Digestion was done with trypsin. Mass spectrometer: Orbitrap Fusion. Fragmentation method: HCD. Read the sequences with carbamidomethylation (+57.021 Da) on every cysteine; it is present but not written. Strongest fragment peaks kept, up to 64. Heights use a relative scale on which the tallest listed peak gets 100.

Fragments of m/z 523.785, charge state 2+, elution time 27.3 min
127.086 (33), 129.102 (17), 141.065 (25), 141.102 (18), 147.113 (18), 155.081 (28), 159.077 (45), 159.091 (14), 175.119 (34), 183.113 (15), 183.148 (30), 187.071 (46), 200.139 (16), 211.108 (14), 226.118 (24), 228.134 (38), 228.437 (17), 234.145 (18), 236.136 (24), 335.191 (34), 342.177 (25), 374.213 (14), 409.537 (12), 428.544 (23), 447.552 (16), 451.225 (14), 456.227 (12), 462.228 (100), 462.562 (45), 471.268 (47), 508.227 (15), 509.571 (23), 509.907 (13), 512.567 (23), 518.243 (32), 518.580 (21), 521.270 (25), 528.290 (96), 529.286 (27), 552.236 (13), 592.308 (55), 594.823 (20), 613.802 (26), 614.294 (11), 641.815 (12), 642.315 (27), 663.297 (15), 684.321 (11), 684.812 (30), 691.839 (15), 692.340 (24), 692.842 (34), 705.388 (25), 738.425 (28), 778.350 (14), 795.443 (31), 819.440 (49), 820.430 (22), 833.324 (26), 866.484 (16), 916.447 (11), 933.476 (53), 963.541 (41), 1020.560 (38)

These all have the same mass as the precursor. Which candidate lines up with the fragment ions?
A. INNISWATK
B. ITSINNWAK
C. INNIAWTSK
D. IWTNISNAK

Best fit: C
Matched b and y fragment ions: 7 for A, 2 for B, 10 for C and 2 for D.

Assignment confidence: 0.99
Annotated peaks: 129.10 [y1-H2O] | 147.11 [y1] | 159.09 [imm W] | 200.14 [a2] | 211.11 [b2-NH3] | 228.13 [b2] | 234.15 [y2] | 335.19 [y3] | 342.18 [b3] | 521.27 [y4] | 592.31 [y5] | 705.39 [y6] | 819.44 [y7] | 916.45 [y8-NH3] | 933.48 [y8]